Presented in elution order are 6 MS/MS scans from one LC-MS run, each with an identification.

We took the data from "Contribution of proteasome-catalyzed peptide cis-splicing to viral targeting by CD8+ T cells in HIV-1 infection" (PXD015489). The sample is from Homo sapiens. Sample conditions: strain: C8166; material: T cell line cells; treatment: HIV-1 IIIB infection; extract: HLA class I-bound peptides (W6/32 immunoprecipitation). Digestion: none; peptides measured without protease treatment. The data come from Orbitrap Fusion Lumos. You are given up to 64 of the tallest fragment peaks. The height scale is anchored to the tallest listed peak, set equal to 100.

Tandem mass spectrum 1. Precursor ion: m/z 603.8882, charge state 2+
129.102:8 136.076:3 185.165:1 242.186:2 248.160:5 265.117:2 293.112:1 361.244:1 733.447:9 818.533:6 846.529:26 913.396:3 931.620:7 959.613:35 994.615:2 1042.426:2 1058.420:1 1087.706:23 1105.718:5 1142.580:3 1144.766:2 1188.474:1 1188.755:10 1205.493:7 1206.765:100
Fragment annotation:
248.160 y2+ +KT
361.244 y3+ +L
994.615 y8+
733.447 b6+
846.529 b7+ +L
959.613 b8+ +L
1087.706 b9+ +K
185.165 a2+
818.533 a7+
931.620 a8+
1206.765 precursor+
Candidate: LVVRHQLLKT
Reliability: high
Other contenders: none found
Cleavages seen: 5 of 9; Measured neutral mass: 1205.762 Da

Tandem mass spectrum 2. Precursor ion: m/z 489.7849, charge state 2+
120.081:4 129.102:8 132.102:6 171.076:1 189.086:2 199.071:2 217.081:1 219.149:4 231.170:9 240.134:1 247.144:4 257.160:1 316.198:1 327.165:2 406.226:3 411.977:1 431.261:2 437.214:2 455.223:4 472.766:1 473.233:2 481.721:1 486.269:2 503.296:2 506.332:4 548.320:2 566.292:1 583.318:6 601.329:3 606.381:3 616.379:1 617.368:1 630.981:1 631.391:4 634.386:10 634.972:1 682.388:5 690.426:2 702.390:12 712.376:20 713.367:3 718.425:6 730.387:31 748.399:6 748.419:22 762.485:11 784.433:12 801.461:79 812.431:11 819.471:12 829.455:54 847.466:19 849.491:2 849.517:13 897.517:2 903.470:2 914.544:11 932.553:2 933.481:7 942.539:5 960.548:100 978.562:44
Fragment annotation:
132.102 y1+ +L
231.170 y2+ +V
506.332 y4+ +KF
634.386 y5+ +Q
762.485 y6+ +K
849.517 y7+ +S
217.081 b2+ +ES
473.233 b4+ +KQ
601.329 b5+ +K
748.399 b6+ +F
847.466 b7+ +V
617.368 y5-NH3+
199.071 b2-H2O+
327.165 b3-H2O+
455.223 b4-H2O+
583.318 b5-H2O+
730.387 b6-H2O+
829.455 b7-H2O+
189.086 a2+
819.471 a7+
978.562 precursor+
503.296 QKFV internal
120.081 imm(F)
Candidate: ESKQKFVL
Reliability: high
Other contenders: none found
Cleavages seen: 7 of 7; Measured neutral mass: 977.555 Da

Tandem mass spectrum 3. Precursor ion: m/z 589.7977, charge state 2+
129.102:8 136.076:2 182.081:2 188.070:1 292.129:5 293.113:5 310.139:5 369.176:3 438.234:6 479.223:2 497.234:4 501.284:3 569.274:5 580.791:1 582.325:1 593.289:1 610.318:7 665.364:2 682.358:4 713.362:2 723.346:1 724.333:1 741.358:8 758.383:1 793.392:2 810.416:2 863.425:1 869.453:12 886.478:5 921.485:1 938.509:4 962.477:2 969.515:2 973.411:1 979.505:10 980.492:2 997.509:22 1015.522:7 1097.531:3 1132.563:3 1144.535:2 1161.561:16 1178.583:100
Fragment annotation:
182.081 y1+ +Y
310.139 y2+ +Q
438.234 y3+ +K
569.274 y4+ +M
682.358 y5+ +L
810.416 y6+ +Q
938.509 y7+ +K
369.176 b3+ +(-17.03)-QEK
497.234 b4+ +Q
610.318 b5+ +L
741.358 b6+ +M
869.453 b7+ +K
997.509 b8+ +Q
292.129 y2-H2O+
293.113 y2-NH3+
793.392 y6-NH3+
921.485 y7-NH3+
479.223 b4-H2O+
593.289 b5-NH3+
723.346 b6-H2O+
724.333 b6-NH3+
979.505 b8-H2O+
980.492 b8-NH3+
582.325 a5+
713.362 a6+
969.515 a8+
580.791 precursor-H2O++
1178.583 precursor+
501.284 KQLM internal
136.076 imm(Y)
Candidate: (-17.03)-QEKQLMKQY
Reliability: high
Other contenders: none found
Cleavages seen: 7 of 8; Measured neutral mass: 1177.581 Da

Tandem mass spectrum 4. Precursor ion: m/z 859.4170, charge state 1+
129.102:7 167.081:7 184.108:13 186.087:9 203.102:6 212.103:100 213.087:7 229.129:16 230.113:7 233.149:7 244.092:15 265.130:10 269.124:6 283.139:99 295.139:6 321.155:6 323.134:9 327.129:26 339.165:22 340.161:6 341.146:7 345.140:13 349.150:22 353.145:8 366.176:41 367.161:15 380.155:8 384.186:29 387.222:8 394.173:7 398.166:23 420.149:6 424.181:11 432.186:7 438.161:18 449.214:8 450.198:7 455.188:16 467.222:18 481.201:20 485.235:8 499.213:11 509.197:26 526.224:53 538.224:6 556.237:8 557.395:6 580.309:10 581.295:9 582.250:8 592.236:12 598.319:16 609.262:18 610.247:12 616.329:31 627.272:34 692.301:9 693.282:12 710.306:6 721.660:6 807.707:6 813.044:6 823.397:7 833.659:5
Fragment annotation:
233.149 y2+ +TL
616.329 y6+
244.092 b3+ +GAD
341.146 b4+ +P
455.188 b5+ +N
526.224 b6+ +A
627.272 b7+ +T
387.222 y4-H2O+
598.319 y6-H2O+
323.134 b4-H2O+
438.161 b5-NH3+
509.197 b6-NH3+
609.262 b7-H2O+
610.247 b7-NH3+
710.306 b8-H2O+
283.139 PNA internal
327.129 DPN internal
384.186 PNAT internal
398.166 ADPN internal
485.235 PNATT internal
Candidate: GADPNATTL
Reliability: high
Other contenders: none found
Cleavages seen: 5 of 8; Measured neutral mass: 858.410 Da

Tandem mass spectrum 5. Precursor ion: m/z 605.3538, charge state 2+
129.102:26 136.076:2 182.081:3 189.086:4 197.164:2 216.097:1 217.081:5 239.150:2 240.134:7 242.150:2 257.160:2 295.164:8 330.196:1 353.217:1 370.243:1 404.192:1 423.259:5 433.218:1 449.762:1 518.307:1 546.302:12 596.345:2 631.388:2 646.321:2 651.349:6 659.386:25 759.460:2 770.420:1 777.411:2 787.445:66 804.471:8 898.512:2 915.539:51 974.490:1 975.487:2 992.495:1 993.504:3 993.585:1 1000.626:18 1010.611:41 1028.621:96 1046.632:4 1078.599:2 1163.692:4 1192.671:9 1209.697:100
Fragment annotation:
182.081 y1+ +Y
295.164 y2+ +I
423.259 y3+ +K
433.218 b3+ +REF
546.302 b4+ +I
659.386 b5+ +L
330.196 b5++
787.445 b6+ +Q
915.539 b7+ +K
1028.621 b8+ +I
770.420 b6-NH3+
898.512 b7-NH3+
449.762 b7-NH3++
1010.611 b8-H2O+
518.307 a4+
631.388 a5+
1000.626 a8+
596.345 precursor-H2O++
1209.697 precursor+
242.150 LQ internal
257.160 QK internal
370.243 LQK internal
136.076 imm(Y)
Candidate: REFILQKIY
Reliability: high
Other contenders: none found
Cleavages seen: 6 of 8; Measured neutral mass: 1208.693 Da

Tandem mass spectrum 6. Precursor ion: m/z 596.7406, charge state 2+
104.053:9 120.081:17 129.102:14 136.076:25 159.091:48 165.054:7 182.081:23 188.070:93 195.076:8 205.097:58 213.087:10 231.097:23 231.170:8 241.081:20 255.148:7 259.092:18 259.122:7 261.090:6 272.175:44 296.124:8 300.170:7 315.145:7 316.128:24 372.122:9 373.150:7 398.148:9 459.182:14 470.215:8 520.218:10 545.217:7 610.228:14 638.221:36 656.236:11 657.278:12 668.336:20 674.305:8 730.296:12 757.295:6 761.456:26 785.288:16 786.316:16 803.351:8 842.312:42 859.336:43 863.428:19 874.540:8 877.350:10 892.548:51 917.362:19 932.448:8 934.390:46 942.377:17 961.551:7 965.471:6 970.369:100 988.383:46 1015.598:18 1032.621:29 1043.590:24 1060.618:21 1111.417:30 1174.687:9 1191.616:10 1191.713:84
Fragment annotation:
205.097 y1+ +W
674.305 y5+
803.351 y6+ +E
934.390 y7+ +M
259.092 b2+ +EE
656.236 b5+ +MEH
988.383 b8+ +FGQ
315.145 y2-H2O+
316.128 y2-NH3+
373.150 y3-NH3+
520.218 y4-NH3+
657.278 y5-NH3+
786.316 y6-NH3+
917.362 y7-NH3+
459.182 y7-NH3++
241.081 b2-H2O+
372.122 b3-H2O+
638.221 b5-H2O+
785.288 b6-H2O+
842.312 b7-H2O+
970.369 b8-H2O+
231.097 a2+
261.090 EM internal
398.148 MEH internal
470.215 HFGQ internal
545.217 MEHF internal
104.053 imm(M)
120.081 imm(F)
159.091 imm(W)
Candidate: EEMEHFGQW
Reliability: high
Other contenders: none found
Cleavages seen: 5 of 8; Measured neutral mass: 1191.467 Da